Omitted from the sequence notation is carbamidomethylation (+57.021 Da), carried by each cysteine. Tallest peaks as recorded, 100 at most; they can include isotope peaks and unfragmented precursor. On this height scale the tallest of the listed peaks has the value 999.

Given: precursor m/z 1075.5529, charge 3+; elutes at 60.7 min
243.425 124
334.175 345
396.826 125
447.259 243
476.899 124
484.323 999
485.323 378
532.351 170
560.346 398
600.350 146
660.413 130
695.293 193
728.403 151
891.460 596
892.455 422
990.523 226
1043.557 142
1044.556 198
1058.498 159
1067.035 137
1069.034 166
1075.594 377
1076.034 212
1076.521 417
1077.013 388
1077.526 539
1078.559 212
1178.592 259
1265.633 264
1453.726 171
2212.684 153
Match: AVYILVDGNVATPTQTQTSSTSVYEDPLVR (confidence 90%)
Modified residues: none
Calculated mass: 3223.6249 Da
Error: +3.7 ppm
Intensity explained: 51%
Protein: VWFD domain-containing protein (CAUS1442_LOCUS2812, A0A7R9WQ56)
Location: 840-869
Neutral mass: 3223.637 Da
Order not fixed by the main ion series: A1-Y3, V6-V10, A11-Q17, T18-S19, T21-S22, E25-D26, P27-R30
Peak assignments:
mz,ion
484.323,y4
728.403,y6 +ED
891.460,y7 +Y
990.523,y8 +V
1178.592,y10 +TS
1265.633,y11 +S
1453.726,y13 +TS
334.175,b3 +AVY
447.259,b4 +I
560.346,b5 +L
1044.556,b10
532.351,a5
485.323,y4 iso1

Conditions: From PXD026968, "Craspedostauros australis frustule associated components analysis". The sample was sourced from Craspedostauros australis. Proteomic characterization of frustule associated components (FACs) from the fouling diatom Craspedostauros australis, to identify the polypeptide (caFAP1) that forms the cell wall coating. Anion-exchange purified FACs were analysed as gel bands, and the whole urea/DTT cell wall extract was analysed in gel pieces. The sample: material: frustule (cell wall) extract. Enzymatic digestion was performed using trypsin. The experiment used Q Exactive HF as its mass spectrometer.